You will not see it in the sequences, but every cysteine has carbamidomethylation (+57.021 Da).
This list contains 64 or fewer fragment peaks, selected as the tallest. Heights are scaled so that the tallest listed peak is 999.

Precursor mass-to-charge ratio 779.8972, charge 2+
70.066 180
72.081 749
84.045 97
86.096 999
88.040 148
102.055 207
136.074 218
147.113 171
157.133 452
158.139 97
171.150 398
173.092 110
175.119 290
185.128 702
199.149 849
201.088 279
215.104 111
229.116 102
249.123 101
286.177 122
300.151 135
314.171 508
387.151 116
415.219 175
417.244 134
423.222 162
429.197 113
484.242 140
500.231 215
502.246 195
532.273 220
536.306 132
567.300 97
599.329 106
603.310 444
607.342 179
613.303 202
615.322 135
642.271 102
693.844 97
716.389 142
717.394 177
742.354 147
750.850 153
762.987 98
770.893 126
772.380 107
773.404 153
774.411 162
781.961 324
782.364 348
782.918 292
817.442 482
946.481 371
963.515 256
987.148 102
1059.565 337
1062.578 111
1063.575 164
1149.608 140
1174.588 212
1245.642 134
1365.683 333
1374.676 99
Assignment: LAEADLETLADELR 0.99
Source protein: 1-deoxy-D-xylulose-5-phosphate synthase (dxs, A0ABR6VEB2)
Residues: 30-43
Protein's organism: Pseudomonas taiwanensis
Neutral mass: 1557.780 Da
Interpreted peaks: y_1 +R = 175.119, y_3 +EL = 417.244, y_4 +D = 532.273, y_5 +A = 603.310, y_6 +L = 716.389, y_7 +T = 817.442, y_8 +E = 946.481, y_9 +L = 1059.565, y_10 +D = 1174.588, y_11 +A = 1245.642, y_12 +E = 1374.676, b_2 +LA = 185.128, b_3 +E = 314.171, b_5 +AD = 500.231, b_7 +LE = 742.354, a_2 = 157.133, a_3 = 286.177, prec-H2O^2 = 770.893, int(AE-CO) = 173.092, int(AE) = 201.088, int(DL) = 229.116, int(AEAD) = 387.151, int(ETLA) = 415.219, int(EADL) = 429.197, imm E-H2O = 84.045, imm L/I = 86.096, imm D = 88.040, imm E = 102.055, a_2 13C = 158.139

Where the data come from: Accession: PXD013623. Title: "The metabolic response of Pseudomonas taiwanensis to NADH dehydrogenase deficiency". Sample species: Pseudomonas taiwanensis. Conditions of this sample: strain: VLB120; material: cells. Enzyme: trypsin. Acquisition was done on 6550 iFunnel Q-TOF LC/MS.